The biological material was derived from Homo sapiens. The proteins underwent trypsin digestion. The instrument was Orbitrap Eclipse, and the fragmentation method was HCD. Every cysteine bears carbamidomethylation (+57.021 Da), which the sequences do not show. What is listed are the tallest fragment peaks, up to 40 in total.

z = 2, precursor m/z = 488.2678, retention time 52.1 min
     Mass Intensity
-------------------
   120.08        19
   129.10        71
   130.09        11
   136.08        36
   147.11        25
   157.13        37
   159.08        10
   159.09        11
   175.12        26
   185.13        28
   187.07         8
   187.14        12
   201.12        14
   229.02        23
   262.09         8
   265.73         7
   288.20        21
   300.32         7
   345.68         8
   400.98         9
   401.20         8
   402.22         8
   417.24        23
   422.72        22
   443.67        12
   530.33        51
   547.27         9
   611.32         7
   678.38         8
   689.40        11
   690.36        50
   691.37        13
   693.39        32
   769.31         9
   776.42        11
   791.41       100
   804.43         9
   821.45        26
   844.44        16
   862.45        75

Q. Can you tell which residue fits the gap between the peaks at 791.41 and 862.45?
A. The separation is 71.04, consistent with alanine (A) at residue mass 71.04.

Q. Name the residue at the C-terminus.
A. R (arginine).

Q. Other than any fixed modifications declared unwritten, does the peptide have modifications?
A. No, there is none to report.

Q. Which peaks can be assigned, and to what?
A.
mz,ion
157.13,a(2)
175.12,y(1)
185.13,b(2)
262.09,int. TC
288.20,y(2)
345.68,y(5) 2+
417.24,y(3)
422.72,y(7)-H2O 2+
530.33,y(4)
690.36,y(5)
791.41,y(6)
844.44,y(7)-H2O
862.45,y(7)

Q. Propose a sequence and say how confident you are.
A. IATCLELR
Assignment confidence: 99%
Alternative assignments: none close

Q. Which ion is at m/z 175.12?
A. The ion y(1) gives the peak at m/z 175.12; it corresponds to the last residue (R), charge 1+.

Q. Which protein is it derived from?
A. Axin interactor, dorsalization-associated protein (AIDA, Q96BJ3), residues 66 to 73.

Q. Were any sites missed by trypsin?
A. Zero.

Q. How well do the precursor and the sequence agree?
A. We calculate m/z 488.2682, so the error is -0.9 ppm.